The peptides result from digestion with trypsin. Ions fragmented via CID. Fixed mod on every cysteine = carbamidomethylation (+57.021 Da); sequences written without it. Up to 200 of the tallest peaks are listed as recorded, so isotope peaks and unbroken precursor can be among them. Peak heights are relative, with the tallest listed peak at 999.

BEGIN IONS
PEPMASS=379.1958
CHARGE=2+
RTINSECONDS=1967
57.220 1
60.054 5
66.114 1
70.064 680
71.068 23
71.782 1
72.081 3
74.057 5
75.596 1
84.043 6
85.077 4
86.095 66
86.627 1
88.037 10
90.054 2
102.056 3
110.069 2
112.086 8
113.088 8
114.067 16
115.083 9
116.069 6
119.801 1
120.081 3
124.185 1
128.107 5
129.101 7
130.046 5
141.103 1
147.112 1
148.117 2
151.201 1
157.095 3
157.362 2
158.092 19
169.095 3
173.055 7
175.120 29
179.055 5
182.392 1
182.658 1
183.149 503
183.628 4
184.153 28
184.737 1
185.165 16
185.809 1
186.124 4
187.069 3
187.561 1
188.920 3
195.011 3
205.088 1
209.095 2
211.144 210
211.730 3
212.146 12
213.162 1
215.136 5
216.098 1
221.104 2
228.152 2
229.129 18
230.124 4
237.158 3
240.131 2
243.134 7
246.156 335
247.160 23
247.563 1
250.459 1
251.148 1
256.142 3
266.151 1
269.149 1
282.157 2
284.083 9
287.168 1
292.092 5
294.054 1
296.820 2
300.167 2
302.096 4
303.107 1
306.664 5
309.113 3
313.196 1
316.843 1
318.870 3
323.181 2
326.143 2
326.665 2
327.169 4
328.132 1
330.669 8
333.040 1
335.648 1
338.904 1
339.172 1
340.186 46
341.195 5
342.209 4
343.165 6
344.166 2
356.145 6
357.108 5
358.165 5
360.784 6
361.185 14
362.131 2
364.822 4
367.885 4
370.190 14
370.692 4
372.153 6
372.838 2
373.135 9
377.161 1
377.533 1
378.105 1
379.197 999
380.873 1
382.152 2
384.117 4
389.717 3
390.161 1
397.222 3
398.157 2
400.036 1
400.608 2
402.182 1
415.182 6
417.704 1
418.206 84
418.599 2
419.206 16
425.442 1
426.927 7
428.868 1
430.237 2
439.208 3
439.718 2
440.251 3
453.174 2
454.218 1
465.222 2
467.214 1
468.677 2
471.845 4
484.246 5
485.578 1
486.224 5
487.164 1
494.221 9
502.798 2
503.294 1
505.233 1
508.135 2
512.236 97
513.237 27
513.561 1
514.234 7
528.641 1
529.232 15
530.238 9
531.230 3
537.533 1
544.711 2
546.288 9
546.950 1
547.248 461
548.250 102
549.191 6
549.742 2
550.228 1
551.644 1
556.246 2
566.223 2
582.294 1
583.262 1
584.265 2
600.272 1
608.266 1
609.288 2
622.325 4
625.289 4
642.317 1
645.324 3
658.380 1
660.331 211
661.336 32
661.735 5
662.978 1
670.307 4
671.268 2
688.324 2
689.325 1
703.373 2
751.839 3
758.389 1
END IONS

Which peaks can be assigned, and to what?
175.120 y1; 246.156 y2; 361.185 y3; 418.206 y4; 547.248 y5; 660.331 y6; 330.669 y6^2; 211.144 b2; 340.186 b3; 512.236 b5; 158.092 y1-NH3; 229.129 y2-NH3; 529.232 y5-H2O; 642.317 y6-H2O; 494.221 b5-H2O; 183.149 a2; 370.190 precursor-H2O^2; 379.197 precursor^2; 173.055 internal GD; 243.134 internal IE; 373.135 internal EGDA; 415.182 internal IEGD; 70.064 immonium P; 84.043 immonium E-H2O; 86.095 immonium L/I; 102.056 immonium E; 112.086 immonium R-NH3; 71.068 immonium P M+1; 184.153 a2 M+1; 212.146 b2 M+1; 247.160 y2 M+1; 370.692 precursor-H2O^2 M+1; 419.206 y4 M+1; 513.237 b5 M+1; 530.238 y5-H2O M+1; 548.250 y5 M+1; 661.336 y6 M+1

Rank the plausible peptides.
  PIEGDAR [99%]

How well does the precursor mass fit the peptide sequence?
A theoretical m/z of 379.1956 puts the error at +0.6 ppm.

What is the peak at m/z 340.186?
The peak at m/z 340.186 belongs to b3, i.e. the first 3 residues (PIE), charge 1+.

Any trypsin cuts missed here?
None present.

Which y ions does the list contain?
y1, y2, y3, y4, y5 and y6.